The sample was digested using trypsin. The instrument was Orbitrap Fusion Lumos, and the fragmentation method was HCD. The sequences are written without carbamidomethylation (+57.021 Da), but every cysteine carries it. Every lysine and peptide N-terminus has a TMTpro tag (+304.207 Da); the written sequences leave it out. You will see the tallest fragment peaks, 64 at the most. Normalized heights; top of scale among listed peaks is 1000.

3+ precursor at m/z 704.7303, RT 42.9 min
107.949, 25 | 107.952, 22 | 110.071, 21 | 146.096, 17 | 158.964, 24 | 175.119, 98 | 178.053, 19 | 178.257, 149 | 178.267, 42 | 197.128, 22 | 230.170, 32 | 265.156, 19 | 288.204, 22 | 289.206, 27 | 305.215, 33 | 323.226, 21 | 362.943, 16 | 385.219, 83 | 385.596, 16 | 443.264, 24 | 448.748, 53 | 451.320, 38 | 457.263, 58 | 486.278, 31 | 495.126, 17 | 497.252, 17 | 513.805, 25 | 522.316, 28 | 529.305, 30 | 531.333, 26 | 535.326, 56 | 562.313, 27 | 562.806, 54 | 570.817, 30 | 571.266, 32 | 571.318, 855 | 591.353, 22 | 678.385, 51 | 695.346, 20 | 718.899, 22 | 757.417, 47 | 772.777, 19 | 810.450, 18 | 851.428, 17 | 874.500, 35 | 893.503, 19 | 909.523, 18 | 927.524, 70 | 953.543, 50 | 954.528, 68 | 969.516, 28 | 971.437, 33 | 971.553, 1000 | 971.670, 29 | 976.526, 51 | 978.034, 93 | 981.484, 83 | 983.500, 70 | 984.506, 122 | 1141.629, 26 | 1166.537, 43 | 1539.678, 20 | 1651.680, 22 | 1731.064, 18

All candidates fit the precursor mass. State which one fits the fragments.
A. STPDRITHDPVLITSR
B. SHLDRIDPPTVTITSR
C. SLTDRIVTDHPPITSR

SHLDRIDPPTVTITSR, listed as B.

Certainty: confident, 99%
Peak annotations:
imm(H) 110.07
y1 175.12
b2 2+ 265.16
intact tag 305.22
int(LDR) 385.22
b5-NH3 2+ 448.75
b5 2+ 457.26
y9 2+ 486.28
b6 2+ 513.81
b2 529.31
b7-H2O 2+ 562.31
b7-NH3 2+ 562.81
b7 2+ 571.32
y12 2+ 678.39
b10 2+ 718.90
b4 757.42
y8 874.50
y9-H2O 953.54
y9-NH3 954.53
y9 971.55
b7 1141.63